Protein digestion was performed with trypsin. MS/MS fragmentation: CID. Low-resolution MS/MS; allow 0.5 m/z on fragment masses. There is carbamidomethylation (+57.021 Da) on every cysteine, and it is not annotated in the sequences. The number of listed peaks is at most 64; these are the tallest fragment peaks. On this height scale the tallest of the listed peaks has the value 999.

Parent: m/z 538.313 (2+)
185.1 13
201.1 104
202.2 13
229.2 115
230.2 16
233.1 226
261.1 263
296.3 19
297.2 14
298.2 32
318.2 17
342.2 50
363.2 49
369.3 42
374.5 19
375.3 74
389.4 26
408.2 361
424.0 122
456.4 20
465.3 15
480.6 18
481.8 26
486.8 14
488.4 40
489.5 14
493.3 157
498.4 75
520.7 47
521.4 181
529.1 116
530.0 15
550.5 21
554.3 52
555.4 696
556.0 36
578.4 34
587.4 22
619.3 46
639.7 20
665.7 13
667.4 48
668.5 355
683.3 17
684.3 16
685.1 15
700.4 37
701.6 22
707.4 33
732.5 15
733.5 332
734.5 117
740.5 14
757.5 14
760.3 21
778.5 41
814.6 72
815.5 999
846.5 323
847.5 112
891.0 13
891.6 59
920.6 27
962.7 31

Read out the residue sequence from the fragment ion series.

Charge 2+ and m/z 538.313 put the neutral mass of the precursor at 1074.611 Da.

Series: y; read from: C-terminus; start: water plus a proton (19.018):
y? 185.1: +166.1 = an unresolved gap
y? 298.2: +113.1 = L/I
y? 369.3: +71.1 = A
y? 498.4: +129.1 = E
y? 555.4: +57.0 = G
y? 668.5: +113.1 = L/I
y? 815.5: +147.0 = F
y? 962.7: +147.2 = F
Remainder from the last y ion to MH+: 112.9 = L/I

b series, N-terminal residue first, counted from a proton (1.007):
b2 261.1: +260.1 = a gap that fits E + M, or F + L/I, or L/I + M(+15.99), or P + Y (order open)
b3 408.2: +147.1 = F
b4 521.4: +113.2 = L/I
b5 578.4: +57.0 = G
b6 707.4: +129.0 = E
b7 778.5: +71.1 = A
b8 891.6: +113.1 = L/I
What remains between the final b ion and the whole peptide (MH+, less water)? 166.0 = an unresolved gap

From these steps alone: LFFLGEAL<gap 166.1>. L stands for leucine or isoleucine, which have the same mass.

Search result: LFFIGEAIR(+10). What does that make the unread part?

- R(+10): calculated 166.109, observed 166.1
Whole peptide: calculated 1074.610 Da, measured 1074.611.

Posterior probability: 0.99
Ions assigned:
m/z 815.5: y7
m/z 555.4: y5
m/z 408.2: b3
m/z 668.5: y6
m/z 261.1: b2
m/z 233.1: a2
m/z 521.4: b4
m/z 493.3: a4
m/z 529.1: precursor-H2O++
m/z 498.4: y4
m/z 891.6: b8
m/z 369.3: y3
m/z 778.5: b7
m/z 578.4: b5
m/z 707.4: b6
m/z 298.2: y2
m/z 962.7: y8
m/z 481.8: y8++
m/z 550.5: a5
m/z 185.1: y1